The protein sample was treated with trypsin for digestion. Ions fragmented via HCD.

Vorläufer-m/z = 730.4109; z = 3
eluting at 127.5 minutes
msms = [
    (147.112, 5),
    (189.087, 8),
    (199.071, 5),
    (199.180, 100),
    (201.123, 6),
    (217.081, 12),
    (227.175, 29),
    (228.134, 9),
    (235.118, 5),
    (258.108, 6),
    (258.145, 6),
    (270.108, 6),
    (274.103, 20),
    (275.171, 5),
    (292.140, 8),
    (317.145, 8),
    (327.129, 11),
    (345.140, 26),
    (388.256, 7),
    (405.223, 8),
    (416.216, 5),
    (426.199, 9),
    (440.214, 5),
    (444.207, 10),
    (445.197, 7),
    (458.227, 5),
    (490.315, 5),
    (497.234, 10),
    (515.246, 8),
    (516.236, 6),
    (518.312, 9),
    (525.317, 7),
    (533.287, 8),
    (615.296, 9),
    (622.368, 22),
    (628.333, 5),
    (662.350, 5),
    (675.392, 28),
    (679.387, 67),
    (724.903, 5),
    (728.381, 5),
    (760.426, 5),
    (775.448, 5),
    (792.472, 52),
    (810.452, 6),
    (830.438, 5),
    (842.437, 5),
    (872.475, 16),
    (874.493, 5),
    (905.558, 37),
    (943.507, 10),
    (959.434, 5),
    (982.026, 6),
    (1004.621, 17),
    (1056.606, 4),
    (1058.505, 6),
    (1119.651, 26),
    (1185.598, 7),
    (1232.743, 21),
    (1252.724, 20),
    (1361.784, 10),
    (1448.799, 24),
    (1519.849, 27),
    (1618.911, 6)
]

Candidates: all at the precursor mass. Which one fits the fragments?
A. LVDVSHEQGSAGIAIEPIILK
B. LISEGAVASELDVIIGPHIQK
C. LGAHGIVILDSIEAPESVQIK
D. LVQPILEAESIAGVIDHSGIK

Option B. Per candidate, the matched b and y ions number 1 for A, 20 for B, 2 for C and 1 for D.

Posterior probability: 0.99
Ions assigned: {"147.112": "y1", "275.171": "y2", "388.256": "y3", "525.317": "y4", "622.368": "y5", "679.387": "y6", "792.472": "y7", "905.558": "y8", "1004.621": "y9", "1119.651": "y10", "1232.743": "y11", "1361.784": "y12", "1448.799": "y13", "724.903": "y13²⁺", "1519.849": "y14", "760.426": "y14²⁺", "1618.911": "y15", "982.026": "y19²⁺", "227.175": "b2", "1185.598": "b12", "258.145": "y2-NH3", "775.448": "y7-NH3", "199.180": "a2", "189.087": "internal SE-CO", "199.071": "internal SE-H2O", "201.123": "internal IS", "217.081": "internal SE", "228.134": "internal GAV", "235.118": "internal PH", "258.108": "internal EGA", "274.103": "internal SEG", "292.140": "internal GPH", "345.140": "internal SEGA", "405.223": "internal IGPH"}